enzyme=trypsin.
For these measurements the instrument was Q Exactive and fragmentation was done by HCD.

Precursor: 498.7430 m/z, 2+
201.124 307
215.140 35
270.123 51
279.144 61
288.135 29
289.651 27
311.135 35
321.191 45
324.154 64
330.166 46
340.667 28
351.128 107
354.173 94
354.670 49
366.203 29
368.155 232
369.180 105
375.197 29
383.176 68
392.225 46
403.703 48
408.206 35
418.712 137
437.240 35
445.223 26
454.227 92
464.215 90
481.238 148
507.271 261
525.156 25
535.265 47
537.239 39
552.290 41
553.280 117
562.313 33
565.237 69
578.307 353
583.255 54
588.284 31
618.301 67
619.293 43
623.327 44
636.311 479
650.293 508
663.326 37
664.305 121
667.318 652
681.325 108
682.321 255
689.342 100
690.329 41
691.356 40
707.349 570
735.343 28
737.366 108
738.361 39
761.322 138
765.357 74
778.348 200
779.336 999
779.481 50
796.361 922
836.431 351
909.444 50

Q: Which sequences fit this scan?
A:
1) SLQ[Deamidated]FSNGSR (prob. 0.95)

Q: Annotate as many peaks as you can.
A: 667.318 = y6; 796.361 = y7; 909.444 = y8; 201.124 = b2; 330.166 = b3; 650.293 = y6-NH3; 778.348 = y7-H2O; 779.336 = y7-NH3